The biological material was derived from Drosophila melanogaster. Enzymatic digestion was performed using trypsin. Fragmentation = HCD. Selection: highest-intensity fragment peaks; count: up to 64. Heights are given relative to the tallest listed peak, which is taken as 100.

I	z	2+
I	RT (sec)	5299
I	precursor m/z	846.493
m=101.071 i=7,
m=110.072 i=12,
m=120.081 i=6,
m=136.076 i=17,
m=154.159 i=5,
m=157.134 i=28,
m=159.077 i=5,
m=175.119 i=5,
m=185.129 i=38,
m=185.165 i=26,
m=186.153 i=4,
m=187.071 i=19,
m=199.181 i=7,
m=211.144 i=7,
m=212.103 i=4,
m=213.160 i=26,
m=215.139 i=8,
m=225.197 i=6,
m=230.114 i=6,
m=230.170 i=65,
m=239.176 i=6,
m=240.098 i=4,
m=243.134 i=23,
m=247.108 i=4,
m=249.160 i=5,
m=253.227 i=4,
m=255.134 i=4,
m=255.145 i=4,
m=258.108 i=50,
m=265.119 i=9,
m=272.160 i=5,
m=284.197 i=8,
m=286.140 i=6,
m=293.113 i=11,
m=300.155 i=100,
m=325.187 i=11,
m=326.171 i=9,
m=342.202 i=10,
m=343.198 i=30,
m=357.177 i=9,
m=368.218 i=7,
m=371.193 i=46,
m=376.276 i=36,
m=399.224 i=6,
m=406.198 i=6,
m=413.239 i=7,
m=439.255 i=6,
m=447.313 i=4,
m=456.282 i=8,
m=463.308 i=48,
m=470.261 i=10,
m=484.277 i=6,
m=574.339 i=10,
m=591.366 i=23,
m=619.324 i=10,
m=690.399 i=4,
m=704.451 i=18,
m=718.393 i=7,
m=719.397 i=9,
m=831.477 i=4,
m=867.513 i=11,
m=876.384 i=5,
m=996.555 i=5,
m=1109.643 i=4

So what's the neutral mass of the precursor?
Applying (m/z − 1.00728) × 2 yields 1690.971 Da.

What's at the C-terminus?
Lysine, written K.

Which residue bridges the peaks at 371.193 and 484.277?
With a residue mass of 113.084, leucine or isoleucine (L/I) matches the gap of 113.084.

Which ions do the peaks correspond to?
ion	m/z
y1	376.28
y2	463.31
y3	591.37
y4	704.45
y5	867.51
y6	996.56
y7	1109.64
b2	185.13
b3	300.16
b4	371.19
b5	484.28
y3-NH3	574.34
a2	157.13
a3	272.16
a4	343.20
a5	456.28
AD-CO internal	159.08
IV-CO internal	185.17
AD internal	187.07
IV internal	213.16
LE-CO internal	215.14
LE internal	243.13
ADA internal	258.11
EY-CO internal	265.12
AIV internal	284.20
EY internal	293.11
VLE internal	342.20
DAIV internal	399.22
LEY internal	406.20
imm(Q)	101.07
imm(Y)	136.08
cleaved tag	230.17

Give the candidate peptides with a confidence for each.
{"IADAIVLEYLQSK[+229.1629]": 0.99}

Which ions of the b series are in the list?
b2, b3, b4 and b5.

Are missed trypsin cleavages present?
Zero missed sites.

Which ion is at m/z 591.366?
m/z 591.366 represents y3, namely the last 3 residues (QSK), charge 1+.

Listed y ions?
y1, y2, y3, y4, y5, y6 and y7.